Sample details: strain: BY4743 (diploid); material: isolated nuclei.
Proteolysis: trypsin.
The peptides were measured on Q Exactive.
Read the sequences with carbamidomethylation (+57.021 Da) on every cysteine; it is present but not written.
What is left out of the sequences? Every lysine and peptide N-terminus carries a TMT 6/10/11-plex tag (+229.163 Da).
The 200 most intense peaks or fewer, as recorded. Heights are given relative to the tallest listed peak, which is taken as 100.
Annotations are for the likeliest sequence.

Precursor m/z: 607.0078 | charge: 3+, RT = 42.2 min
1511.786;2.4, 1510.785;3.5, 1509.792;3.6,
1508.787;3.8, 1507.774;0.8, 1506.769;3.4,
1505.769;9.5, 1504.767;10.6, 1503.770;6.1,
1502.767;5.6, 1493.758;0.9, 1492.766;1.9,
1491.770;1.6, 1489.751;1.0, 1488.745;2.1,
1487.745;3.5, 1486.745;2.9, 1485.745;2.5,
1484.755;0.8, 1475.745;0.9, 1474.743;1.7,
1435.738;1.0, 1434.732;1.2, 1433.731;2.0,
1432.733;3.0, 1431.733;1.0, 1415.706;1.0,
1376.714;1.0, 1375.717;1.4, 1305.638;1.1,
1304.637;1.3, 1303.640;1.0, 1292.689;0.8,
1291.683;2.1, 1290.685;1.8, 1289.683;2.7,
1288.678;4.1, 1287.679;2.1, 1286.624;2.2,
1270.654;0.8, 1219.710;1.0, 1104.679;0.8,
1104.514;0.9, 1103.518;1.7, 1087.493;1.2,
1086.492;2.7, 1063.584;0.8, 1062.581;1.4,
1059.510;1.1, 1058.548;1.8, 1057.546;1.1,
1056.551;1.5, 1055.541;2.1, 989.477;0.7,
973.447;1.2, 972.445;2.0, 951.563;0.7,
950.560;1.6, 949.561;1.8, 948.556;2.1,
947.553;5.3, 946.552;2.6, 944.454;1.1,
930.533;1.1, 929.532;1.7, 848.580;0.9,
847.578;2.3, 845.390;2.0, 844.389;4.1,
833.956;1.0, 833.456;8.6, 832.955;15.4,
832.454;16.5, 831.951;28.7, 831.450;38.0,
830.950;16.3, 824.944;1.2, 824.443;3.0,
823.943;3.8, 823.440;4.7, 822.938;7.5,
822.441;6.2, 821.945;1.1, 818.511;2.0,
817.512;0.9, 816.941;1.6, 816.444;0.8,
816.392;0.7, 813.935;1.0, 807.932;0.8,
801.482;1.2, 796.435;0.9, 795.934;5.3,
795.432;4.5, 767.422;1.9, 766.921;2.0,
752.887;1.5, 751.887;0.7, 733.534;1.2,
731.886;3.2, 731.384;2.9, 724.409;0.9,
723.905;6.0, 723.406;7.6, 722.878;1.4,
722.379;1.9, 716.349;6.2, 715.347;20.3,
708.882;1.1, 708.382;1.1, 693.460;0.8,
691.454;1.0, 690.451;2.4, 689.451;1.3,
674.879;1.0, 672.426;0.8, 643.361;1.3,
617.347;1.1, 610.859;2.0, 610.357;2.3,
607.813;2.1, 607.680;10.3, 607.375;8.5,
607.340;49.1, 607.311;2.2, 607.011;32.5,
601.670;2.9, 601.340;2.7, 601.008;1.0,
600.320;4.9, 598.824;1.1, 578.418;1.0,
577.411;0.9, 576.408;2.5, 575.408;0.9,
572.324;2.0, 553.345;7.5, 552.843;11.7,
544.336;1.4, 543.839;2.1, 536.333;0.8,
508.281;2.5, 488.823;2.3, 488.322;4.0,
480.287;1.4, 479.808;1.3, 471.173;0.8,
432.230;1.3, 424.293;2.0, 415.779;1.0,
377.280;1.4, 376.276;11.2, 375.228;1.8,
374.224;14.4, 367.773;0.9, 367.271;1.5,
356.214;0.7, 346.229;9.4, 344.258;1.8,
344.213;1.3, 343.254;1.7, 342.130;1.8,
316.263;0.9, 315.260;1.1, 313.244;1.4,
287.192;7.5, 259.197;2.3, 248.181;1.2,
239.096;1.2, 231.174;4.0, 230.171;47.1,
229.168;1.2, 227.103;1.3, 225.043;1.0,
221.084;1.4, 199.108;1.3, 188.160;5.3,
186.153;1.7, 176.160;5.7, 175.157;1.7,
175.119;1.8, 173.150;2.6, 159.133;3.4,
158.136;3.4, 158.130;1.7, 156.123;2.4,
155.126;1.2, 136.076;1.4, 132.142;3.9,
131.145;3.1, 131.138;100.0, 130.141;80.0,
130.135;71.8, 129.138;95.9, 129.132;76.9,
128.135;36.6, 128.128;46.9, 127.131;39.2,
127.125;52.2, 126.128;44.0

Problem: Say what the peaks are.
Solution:
126.13 tag reporter
127.13 tag reporter
127.13 tag reporter
128.13 tag reporter
128.14 tag reporter
129.13 tag reporter
129.14 tag reporter
130.14 tag reporter
130.14 tag reporter
131.14 tag reporter
131.15 tag reporter
132.14 tag reporter isotope
230.17 intact tag
231.17 intact tag isotope
259.20 a1
287.19 b1
342.13 int. PED
346.23 a2
356.21 b2-H2O
367.27 y2^2
367.77 y2^2 isotope
374.22 b2
375.23 b2 isotope
376.28 y1
377.28 y1 isotope
415.78 y3-NH3^2
424.29 y3^2
471.17 int. PEDE
479.81 y4-NH3^2
488.32 y4^2
488.82 y4^2 isotope
543.84 y5-H2O^2
544.34 y5-H2O^2 isotope
552.84 y5^2
553.35 y5^2 isotope
572.32 a4
600.32 b4
601.01 precursor-H2O^3
601.34 precursor-NH3^3
601.67 precursor-NH3^3 isotope
607.01 precursor^3
610.36 y6^2
610.86 y6^2 isotope
674.88 y7^2
715.35 b5
716.35 b5 isotope
722.38 b9^2
722.88 b9^2 isotope
723.41 y8^2
723.91 y8^2 isotope
724.41 y8^2 2nd isotope
733.53 y2
766.92 y9^2
767.42 y9^2 isotope
816.39 a6
844.39 b6
845.39 b6 isotope
847.58 y3
848.58 y3 isotope
944.45 a7
972.45 b7
973.45 b7 isotope
1086.49 b8
1087.49 b8 isotope
1104.68 y5
1219.71 y6

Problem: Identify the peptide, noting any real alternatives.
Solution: GSPEDEQNKK
Confidence in the match: 99%

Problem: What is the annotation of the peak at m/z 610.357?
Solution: At m/z 610.357: y6^2, corresponding to the last 6 residues (DEQNKK), charge 2+.

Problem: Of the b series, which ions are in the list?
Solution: b1, b2, b4, b5, b6, b7, b8 and b9.